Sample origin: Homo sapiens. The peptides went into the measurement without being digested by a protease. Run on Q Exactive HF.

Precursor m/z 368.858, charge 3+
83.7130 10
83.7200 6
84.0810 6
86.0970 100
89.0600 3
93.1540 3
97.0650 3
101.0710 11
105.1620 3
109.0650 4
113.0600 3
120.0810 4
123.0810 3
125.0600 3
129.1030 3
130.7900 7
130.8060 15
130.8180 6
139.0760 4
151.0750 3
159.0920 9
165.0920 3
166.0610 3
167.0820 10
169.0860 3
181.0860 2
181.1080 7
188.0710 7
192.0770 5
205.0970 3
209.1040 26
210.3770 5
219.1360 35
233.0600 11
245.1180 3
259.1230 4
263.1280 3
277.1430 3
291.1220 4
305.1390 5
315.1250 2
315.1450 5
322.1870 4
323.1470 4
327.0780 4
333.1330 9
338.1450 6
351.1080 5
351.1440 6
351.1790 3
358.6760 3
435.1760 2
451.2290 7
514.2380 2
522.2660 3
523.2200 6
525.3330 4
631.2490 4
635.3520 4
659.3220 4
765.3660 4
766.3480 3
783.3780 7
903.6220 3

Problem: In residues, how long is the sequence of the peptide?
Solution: 9 residues long.

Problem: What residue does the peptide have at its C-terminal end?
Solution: W (tryptophan).

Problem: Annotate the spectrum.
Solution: 205.0970 -> y1, 783.3780 -> y6, 322.1870 -> b3, 451.2290 -> b4, 635.3520 -> b6, 315.1450 -> y2-H2O, 765.3660 -> y6-H2O, 766.3480 -> y6-NH3, 338.1450 -> internal AHE, 86.0970 -> imm. L/I, 101.0710 -> imm. Q, 159.0920 -> imm. W

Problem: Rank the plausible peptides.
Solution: {"IAHELAHQW": "firm"}

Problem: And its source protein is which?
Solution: Leucyl-cystinyl aminopeptidase (LNPEP, Q9UIQ6), residues 462 to 470; number of other genes with the same peptide: 2.

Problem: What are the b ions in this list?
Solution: b3, b4 and b6.

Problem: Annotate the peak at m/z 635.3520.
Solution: The peak at m/z 635.3520 is assigned to b6, which represents the first 6 residues (IAHELA), charge 1+.

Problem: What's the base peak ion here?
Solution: What appears at m/z 86.0970 is imm. L/I, namely the immonium ion of leucine or isoleucine.